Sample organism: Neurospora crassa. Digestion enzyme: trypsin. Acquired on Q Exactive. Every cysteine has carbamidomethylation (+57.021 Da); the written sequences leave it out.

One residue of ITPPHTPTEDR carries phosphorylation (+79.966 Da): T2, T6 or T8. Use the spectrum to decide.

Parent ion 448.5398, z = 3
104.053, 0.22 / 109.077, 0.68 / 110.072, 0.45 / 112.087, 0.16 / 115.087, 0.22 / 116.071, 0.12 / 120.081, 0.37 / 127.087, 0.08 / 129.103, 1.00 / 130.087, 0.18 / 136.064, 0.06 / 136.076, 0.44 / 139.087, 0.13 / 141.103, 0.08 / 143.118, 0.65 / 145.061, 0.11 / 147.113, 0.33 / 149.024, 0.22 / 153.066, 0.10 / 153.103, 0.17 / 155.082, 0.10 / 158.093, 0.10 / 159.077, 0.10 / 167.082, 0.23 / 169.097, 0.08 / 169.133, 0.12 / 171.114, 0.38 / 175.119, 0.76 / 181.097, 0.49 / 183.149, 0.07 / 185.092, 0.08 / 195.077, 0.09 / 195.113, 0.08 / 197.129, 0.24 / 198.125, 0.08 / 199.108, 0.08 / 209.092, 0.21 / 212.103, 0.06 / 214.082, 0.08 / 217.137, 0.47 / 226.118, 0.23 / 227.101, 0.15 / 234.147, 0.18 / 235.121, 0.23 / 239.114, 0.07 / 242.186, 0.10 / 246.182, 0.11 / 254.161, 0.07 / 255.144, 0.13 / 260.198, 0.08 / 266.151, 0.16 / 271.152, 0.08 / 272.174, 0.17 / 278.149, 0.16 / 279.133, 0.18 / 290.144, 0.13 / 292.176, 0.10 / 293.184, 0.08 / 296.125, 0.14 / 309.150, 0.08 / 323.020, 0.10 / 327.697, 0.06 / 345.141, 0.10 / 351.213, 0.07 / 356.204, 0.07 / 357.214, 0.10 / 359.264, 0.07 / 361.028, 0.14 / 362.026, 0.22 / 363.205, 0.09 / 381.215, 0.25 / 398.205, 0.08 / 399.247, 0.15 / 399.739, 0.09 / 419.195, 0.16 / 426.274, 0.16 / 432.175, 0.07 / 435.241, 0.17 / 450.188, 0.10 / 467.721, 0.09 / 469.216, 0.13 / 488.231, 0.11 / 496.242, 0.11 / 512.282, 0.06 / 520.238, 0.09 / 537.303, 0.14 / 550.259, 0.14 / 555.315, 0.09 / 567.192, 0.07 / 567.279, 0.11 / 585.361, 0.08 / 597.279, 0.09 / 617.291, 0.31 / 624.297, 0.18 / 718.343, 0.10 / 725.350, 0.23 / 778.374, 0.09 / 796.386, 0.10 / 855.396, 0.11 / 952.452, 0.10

y6 at 718.343, y7 at 855.396 and y8 at 952.452 can be explained by T2 but not by T6. y5 at 617.291, y6 at 718.343 and y7 at 855.396 can be explained by T2 but not by T8. The modification is located at T2, i.e. IT[+79.9663]PPHTPTEDR.

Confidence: 0.98
Peaks accounted for:
175.119	y1 +R
290.144	y2 +D
419.195	y3 +E
520.238	y4 +T
617.291	y5 +P
309.150	y5++
718.343	y6 +T
855.396	y7 +H
952.452	y8 +P
158.093	y1-NH3
467.721	y8-H2O++
197.129	b2-H3PO4
110.072	imm H
112.087	imm R-NH3